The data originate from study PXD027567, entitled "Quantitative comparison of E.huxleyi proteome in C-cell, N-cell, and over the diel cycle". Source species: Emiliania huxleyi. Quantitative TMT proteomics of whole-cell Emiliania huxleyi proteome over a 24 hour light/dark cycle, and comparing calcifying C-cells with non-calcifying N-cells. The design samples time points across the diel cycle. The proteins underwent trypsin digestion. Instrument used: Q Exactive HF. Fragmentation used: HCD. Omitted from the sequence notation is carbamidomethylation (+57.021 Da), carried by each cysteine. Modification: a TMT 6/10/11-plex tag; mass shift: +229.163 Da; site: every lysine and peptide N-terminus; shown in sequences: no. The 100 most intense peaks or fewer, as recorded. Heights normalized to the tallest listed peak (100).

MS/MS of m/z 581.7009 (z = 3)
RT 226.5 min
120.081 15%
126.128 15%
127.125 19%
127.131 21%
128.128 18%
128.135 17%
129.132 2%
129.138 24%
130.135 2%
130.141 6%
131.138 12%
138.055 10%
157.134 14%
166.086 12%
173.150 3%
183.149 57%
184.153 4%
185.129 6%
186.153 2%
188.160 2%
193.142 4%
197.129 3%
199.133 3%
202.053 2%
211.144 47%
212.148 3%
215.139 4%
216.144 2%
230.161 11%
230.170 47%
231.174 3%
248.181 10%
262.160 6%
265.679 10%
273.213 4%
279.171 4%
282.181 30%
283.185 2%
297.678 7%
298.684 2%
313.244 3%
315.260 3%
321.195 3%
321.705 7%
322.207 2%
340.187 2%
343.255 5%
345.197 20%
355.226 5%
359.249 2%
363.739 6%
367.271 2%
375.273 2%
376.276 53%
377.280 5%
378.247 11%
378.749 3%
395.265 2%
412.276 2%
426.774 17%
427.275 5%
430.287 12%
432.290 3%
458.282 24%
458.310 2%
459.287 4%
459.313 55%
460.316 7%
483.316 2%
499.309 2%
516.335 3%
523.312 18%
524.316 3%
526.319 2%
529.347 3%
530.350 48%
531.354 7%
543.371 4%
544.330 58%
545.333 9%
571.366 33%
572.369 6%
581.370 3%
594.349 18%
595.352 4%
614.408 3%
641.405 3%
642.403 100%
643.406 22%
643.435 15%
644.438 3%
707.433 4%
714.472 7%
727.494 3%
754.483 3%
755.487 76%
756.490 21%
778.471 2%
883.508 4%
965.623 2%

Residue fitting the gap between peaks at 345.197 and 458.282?
A gap of 113.085 fits leucine or isoleucine (L/I), residue mass 113.084.

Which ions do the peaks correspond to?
[(376.28, "y(1)"), (523.31, "y(2)"), (262.16, "y(2)^2"), (594.35, "y(3)"), (297.68, "y(3)^2"), (707.43, "y(4)"), (778.47, "y(5)"), (345.20, "b(1)"), (458.28, "b(2)"), (571.37, "b(3)"), (642.40, "b(4)"), (755.49, "b(5)"), (965.62, "b(7)"), (359.25, "y(1)-17"), (459.31, "y(2)-64"), (230.16, "y(2)-64^2"), (530.35, "y(3)-64"), (265.68, "y(3)-64^2"), (643.44, "y(4)-64"), (714.47, "y(5)-64"), (430.29, "a(2)"), (543.37, "a(3)"), (614.41, "a(4)"), (727.49, "a(5)"), (282.18, "int ALP"), (395.27, "int IALP"), (230.17, "whole tag"), (126.13, "tag reporter"), (127.13, "tag reporter"), (127.13, "tag reporter"), (128.13, "tag reporter"), (128.14, "tag reporter"), (129.13, "tag reporter"), (129.14, "tag reporter"), (130.14, "tag reporter"), (130.14, "tag reporter"), (131.14, "tag reporter"), (231.17, "whole tag 13C"), (283.19, "int ALP 13C"), (377.28, "y(1) 13C"), (459.29, "b(2) 13C"), (460.32, "y(2)-64 13C"), (524.32, "y(2) 13C"), (531.35, "y(3)-64 13C"), (572.37, "b(3) 13C"), (595.35, "y(3) 13C"), (643.41, "b(4) 13C"), (644.44, "y(4)-64 13C"), (756.49, "b(5) 13C")]

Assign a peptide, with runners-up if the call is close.
DIIALPLALAM(ox)K (99%)

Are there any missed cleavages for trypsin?
None present.

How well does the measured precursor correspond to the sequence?
Theoretical m/z 581.7000; mass error +1.6 ppm.

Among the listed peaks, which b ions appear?
b1, b2, b3, b4, b5 and b7.